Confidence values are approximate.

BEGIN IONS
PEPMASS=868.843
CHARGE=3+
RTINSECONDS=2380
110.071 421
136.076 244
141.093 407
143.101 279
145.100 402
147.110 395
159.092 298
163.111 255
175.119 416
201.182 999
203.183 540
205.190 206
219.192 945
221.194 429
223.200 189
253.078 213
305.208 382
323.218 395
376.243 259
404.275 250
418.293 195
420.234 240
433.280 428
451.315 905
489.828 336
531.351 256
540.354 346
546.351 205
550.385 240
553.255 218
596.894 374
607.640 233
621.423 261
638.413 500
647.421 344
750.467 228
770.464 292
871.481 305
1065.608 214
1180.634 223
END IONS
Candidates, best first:
1) (itraq8)-K(itraq8)QITLTMN(deam)SDIEAVK(itraq8) (prob. 0.98)
Modifications: an iTRAQ 8-plex tag on the N-terminus, an iTRAQ 8-plex tag on K1, deamidation on N8 and an iTRAQ 8-plex tag on K15 | Share of listed intensity explained: 34% | Bond coverage: 11 of 14 | Organism: Penaeus vannamei
Ions assigned: 451.315 (y1), 489.828 (b3 2+), 531.351 (b4-H2O 2+), 540.354 (b4 2+), 550.385 (y2), 596.894 (b5 2+), 621.423 (y3), 638.413 (b6-H2O 2+), 647.421 (b6 2+), 750.467 (y4), 770.464 (b8 2+), 871.481 (b10 2+), 1065.608 (y7), 1180.634 (y8)

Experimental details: The analysed material came from Penaeus vannamei. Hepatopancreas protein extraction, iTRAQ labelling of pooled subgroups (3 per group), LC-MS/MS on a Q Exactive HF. Sample details: material: hepatopancreas; treatment: white spot syndrome virus infection; time: 12 h post infection. Proteins were digested with trypsin. Acquisition was done on Q Exactive HF.